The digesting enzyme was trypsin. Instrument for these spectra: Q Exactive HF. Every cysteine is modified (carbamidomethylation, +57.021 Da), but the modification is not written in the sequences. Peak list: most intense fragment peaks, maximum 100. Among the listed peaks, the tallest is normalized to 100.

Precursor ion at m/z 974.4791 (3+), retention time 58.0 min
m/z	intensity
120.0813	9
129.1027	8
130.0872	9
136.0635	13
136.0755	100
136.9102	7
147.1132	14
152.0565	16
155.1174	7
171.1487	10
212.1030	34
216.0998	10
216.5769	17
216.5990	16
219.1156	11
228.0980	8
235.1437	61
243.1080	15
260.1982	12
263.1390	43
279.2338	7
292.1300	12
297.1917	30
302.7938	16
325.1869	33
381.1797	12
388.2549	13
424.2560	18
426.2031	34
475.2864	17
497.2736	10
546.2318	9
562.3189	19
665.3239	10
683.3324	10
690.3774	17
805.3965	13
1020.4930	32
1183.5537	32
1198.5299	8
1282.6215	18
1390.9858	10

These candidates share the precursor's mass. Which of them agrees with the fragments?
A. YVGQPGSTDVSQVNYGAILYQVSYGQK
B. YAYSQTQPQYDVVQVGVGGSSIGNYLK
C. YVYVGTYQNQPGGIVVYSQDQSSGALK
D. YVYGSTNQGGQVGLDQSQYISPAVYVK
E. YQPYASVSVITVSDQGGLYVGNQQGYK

Candidate C.

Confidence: 0.99
Annotation: y1 (147.1132) | y2 (260.1982) | y4 (388.2549) | y5 (475.2864) | y6 (562.3189) | y7 (690.3774) | y8 (805.3965) | y10 (1020.4930) | y11 (1183.5537) | y12 (1282.6215) | b2 (263.1390) | b3 (426.2031) | b6 (683.3324) | y1-H2O (129.1027) | y1-NH3 (130.0872) | b6-H2O (665.3239) | b10-H2O (1198.5299) | a2 (235.1437) | PGG internal (212.1030) | SQ internal (216.0998) | QN internal (243.1080) | YQ internal (292.1300) | PGGI internal (325.1869) | PGGIV internal (424.2560) | imm(Y) (136.0755)